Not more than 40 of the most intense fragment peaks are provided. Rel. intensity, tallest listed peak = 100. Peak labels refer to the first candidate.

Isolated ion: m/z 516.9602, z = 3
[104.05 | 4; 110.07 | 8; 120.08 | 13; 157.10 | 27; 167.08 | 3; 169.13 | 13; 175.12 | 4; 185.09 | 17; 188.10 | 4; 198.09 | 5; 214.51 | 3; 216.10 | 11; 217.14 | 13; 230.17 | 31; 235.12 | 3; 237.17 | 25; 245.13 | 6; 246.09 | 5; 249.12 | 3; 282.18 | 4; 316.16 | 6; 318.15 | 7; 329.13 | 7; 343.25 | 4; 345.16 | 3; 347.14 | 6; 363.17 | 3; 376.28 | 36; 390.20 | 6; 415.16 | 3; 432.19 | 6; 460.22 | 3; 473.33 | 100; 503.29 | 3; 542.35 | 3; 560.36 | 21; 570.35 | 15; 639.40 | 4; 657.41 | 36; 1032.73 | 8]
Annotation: 104.05 imm M; 120.08 imm F; 157.10 int PS-CO; 167.08 int PS-H2O; 185.09 int PS; 188.10 int NT-CO; 198.09 int NT-H2O; 216.10 int NT; 217.14 a2; 230.17 cleaved tag; 237.17 y2^2; 245.13 b2; 246.09 int MN; 249.12 int TF; 329.13 int MNT-H2O; 345.16 int NTF-H2O; 347.14 int MNT; 363.17 int NTF; 376.28 y1; 460.22 b4; 473.33 y2; 542.35 y3-H2O; 560.36 y3; 639.40 y4-H2O; 657.41 y4
Proposed sequence: IMNTFSVVPSPK[TMT6plex]
Reliability: almost certain
Molecular formula: C68[13C]4H118N15[15N]O19S; Error: +0.2 ppm; Share of listed intensity explained: 80%; Cleavages seen: 6 of 11; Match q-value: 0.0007; Residues the ladder does not order: I1-M2, N3-T4, F5-V8

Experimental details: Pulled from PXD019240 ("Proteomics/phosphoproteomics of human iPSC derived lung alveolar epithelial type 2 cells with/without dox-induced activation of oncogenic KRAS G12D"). Sample: Homo sapiens. The digest was prepared with trypsin. The instrument was Q Exactive HF-X. Peaks come from MaxQuant's processed lists, in which most multiply charged fragments are given as 1+.